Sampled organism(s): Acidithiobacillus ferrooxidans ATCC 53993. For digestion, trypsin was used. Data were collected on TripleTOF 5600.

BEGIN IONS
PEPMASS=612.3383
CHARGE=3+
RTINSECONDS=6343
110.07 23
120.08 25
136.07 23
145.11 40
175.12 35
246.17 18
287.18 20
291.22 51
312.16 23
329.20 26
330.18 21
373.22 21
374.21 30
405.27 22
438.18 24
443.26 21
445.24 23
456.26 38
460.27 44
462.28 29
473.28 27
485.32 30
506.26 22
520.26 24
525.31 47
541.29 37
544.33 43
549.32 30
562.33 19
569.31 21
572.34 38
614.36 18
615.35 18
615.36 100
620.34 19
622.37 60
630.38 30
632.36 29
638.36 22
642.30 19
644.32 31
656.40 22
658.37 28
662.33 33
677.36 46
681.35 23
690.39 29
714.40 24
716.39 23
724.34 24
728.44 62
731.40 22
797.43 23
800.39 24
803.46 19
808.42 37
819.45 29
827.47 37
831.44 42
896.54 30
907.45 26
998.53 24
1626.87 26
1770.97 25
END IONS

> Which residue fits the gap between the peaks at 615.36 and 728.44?
The match is leucine or isoleucine (L/I): gap 113.08, residue mass 113.08.

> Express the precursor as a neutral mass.
1833.993 Da; that is (m/z − 1.00728) times 3.

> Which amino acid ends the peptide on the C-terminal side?
That is lysine (K).

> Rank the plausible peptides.
(itraq4)-ITQGAIVSIMGASGGGK(itraq4) [99%]

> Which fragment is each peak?
291.22 (y1+), 330.18 (y7-H2O++), 405.27 (y3+), 445.24 (y4-NH3+), 462.28 (y4+), 544.33 (b4+), 549.32 (y5+), 615.36 (b5+), 620.34 (y6+), 677.36 (y7+), 728.44 (b6+), 808.42 (y8+), 896.54 (b8-H2O+)

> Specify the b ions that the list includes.
b4, b5 and b6.